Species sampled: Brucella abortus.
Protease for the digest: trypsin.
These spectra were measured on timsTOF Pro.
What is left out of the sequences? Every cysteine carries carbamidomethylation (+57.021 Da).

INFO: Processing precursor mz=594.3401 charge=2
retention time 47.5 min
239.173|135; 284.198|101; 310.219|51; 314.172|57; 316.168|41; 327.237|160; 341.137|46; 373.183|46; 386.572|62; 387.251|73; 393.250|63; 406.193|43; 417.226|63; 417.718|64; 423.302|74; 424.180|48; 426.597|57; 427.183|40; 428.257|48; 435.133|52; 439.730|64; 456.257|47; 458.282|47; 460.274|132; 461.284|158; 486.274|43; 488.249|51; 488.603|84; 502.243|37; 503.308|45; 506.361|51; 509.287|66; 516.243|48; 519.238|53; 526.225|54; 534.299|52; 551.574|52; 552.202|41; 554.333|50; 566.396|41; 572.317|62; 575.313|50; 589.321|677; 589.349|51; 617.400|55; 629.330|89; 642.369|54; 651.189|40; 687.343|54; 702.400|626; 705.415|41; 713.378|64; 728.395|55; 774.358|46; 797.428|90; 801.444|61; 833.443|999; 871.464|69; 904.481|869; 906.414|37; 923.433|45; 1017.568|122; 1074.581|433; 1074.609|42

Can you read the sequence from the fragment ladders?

The precursor is at m/z 594.3401, its charge is 2+, and its neutral mass is 1186.666 Da.

y ladder, starting at 19.018 for water plus a proton, read from the C-terminus:
y(n) 460.274: +441.256 = an unread stretch
y(n) 589.321: +129.047 = E
y(n) 702.400: +113.079 = L/I
y(n) 833.443: +131.043 = M
y(n) 904.481: +71.038 = A
y(n) 1017.568: +113.087 = L/I
y(n) 1074.581: +57.013 = G
From the last y ion to the whole peptide (MH+): 113.09 = L/I

From the N-terminus, the b series, with one proton (1.007) as its origin:
b(n) 284.198: +283.191 = an unread stretch
b(n) 486.274: +202.076 = perhaps A + M, or D + S, or T + T (order unknown)
b(n) 728.395: +242.121 = perhaps E + L/I, or K + N, or N + Q (order unknown)
The gap from the last b ion to the whole peptide (MH+, less water) is 441.27, which corresponds to an unread stretch

From these steps alone: LGLAMLE[441.256 Da]. Any L could be I.

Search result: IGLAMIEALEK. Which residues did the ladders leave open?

441.256: ALEK, 441.259 by calculation
Total: 1186.663 Da calculated, 1186.666 Da from the precursor.

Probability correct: 0.99
Ions assigned: b3 (284.198), IEA internal (314.172), LAM internal (316.168), y7^2 (417.226), a5 (458.282), y4 (460.274), b5 (486.274), y9^2 (509.287), y5 (589.321), y6 (702.400), b7 (728.395), y7 (833.443), y8 (904.481), y9 (1017.568), y10 (1074.581)